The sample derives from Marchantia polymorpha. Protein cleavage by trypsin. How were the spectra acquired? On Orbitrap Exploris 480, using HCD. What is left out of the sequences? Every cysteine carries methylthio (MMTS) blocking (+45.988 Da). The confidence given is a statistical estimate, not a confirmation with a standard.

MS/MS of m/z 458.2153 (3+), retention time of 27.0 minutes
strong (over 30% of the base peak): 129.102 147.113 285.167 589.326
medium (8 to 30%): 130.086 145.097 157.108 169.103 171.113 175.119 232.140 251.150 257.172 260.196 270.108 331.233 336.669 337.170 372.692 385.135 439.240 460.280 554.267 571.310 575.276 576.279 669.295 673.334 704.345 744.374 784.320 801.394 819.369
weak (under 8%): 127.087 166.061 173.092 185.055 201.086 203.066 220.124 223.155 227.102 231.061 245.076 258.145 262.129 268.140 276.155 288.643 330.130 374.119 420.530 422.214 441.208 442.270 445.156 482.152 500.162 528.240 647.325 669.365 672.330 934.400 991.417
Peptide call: RQPGDDDEEALK, very strong, 99%
Elemental formula: C55H89N17O24
Calculated mass: 1371.6266 Da
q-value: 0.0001
From protein: ABC transporter domain-containing protein (AXG93_473s1180, A0A176W2H0)
Precursor neutral mass: 1371.624 Da
Fragment ions:
| m/z | ion |
|---|---|
| 285.167 | b2 |
| 147.113 | y1 |
| 129.102 | y1-18 |
| 460.280 | y4 |
| 130.086 | y1-17 |
| 257.172 | a2 |
| 554.267 | b5 |
| 439.240 | b4 |
| 270.108 | internal PGD |
| 331.233 | y3 |
| 260.196 | y2 |
| 704.345 | y6 |
| 784.320 | b7 |
| 669.295 | b6 |
| 571.310 | y5-18 |
| 385.135 | internal PGDD |
| 819.369 | y7 |
| 173.092 | internal EA-28 |
| 245.076 | internal DE |
| 231.061 | internal DD |
| 268.140 | b2-17 |
| 422.214 | b4-17 |
| 201.086 | internal EA |
| 991.417 | y9 |
| 934.400 | y8 |
| 500.162 | internal PGDDD |
| 330.130 | internal EEA |
| 374.119 | internal DEE |
| 203.066 | internal DD-28 |
| 445.156 | internal DEEA |
| 220.124 | b4^2 |